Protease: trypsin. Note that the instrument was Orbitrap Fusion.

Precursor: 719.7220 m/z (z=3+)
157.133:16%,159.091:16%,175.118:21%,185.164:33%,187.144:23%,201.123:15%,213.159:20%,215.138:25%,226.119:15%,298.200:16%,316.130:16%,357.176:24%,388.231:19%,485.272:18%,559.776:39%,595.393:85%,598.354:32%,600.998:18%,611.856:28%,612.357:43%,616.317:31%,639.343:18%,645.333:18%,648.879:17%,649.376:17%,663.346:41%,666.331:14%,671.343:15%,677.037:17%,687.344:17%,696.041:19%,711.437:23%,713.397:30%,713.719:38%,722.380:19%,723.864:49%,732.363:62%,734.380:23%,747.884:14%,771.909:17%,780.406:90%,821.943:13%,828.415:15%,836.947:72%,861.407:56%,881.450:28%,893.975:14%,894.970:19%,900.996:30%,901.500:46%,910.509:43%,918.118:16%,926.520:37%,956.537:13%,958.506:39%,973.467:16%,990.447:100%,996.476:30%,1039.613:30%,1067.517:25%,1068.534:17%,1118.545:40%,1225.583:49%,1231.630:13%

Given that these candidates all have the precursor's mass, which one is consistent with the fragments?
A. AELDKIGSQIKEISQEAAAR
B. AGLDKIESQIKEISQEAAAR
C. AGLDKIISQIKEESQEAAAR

Option C: AGLDKIISQIKEESQEAAAR. Series b and y, matched ions: 5 for A, 12 for B and 23 for C.

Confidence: near certain, 99%
Fragment matches:
y1	175.12
internal-IS	201.12
b4	357.18
y4	388.23
b5	485.27
y10^2	559.78
b6	598.35
y11^2	616.32
y17^3	639.34
y6	645.33
b12^2	648.88
b12^2 isotope	649.38
y12-H2O^2	671.34
y18^3	677.04
y19^3	696.04
b7	711.44
b13^2	713.40
precursor-H2O^3	713.72
y13^2	723.86
y7	732.36
y14^2	780.41
y15^2	836.95
y8	861.41
y16^2	901.00
y16^2 isotope	901.50
b9	926.52
y17^2	958.51
y9	990.45
b10	1039.61
y10	1118.55
y11	1231.63